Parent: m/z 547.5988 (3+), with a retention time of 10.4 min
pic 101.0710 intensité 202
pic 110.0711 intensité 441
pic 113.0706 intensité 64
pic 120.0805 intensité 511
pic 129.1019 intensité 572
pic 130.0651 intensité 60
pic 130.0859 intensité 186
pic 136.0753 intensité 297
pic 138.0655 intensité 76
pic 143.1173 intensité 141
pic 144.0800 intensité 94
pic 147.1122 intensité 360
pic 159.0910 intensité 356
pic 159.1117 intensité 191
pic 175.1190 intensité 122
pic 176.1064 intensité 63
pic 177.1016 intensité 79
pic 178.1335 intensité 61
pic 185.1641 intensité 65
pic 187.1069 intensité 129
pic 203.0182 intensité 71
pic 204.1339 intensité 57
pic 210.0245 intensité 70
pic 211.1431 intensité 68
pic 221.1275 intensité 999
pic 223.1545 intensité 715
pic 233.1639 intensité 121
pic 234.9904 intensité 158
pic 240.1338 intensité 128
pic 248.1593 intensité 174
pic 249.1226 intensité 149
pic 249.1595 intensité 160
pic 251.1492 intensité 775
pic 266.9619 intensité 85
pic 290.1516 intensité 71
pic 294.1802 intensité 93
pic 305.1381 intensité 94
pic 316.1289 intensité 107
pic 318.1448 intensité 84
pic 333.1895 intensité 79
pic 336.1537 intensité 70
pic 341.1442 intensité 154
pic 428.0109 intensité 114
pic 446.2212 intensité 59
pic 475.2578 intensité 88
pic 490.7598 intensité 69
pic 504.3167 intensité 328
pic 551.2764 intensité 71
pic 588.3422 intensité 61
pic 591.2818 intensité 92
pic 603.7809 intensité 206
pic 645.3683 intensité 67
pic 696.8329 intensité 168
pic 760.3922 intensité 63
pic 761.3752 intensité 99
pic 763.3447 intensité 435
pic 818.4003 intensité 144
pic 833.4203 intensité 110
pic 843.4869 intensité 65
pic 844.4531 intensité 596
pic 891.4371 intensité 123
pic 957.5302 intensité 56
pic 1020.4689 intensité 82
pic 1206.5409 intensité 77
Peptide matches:
1. TFSVWEKPSSDETK | near certain
Modified residues: none
Cleavages seen: 8 of 13
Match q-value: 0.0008
Protein: Apoptosis-inducing factor 1, mitochondrial (aif, Q9GRX6)
Organism: Dictyostelium discoideum
Neutral mass: 1639.775 Da
Order taken from the database: T1-F2, P8-E12
Annotation: 221.13: a2, 129.10: y1-H2O, 120.08: immonium F, 763.34: y7, 147.11: y1, 159.09: immonium W, 603.78: y10^2, 130.09: y1-NH3, 248.16: y2, 696.83: y12^2, 249.12: b2, 891.44: y8, 318.14: b3-H2O, 1020.47: y9, 336.15: b3, 446.22: y8^2

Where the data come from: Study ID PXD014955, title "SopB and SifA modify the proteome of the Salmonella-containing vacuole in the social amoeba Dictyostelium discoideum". The study's record names Dictyostelium discoideum and Salmonella enterica subsp. enterica serovar Typhimurium str. 14028S. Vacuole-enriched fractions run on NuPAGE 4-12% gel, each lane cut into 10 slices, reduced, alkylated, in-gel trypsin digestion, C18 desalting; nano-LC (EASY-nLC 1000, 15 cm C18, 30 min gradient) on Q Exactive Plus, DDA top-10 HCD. The proteins underwent trypsin digestion. How were the ions fragmented? By HCD.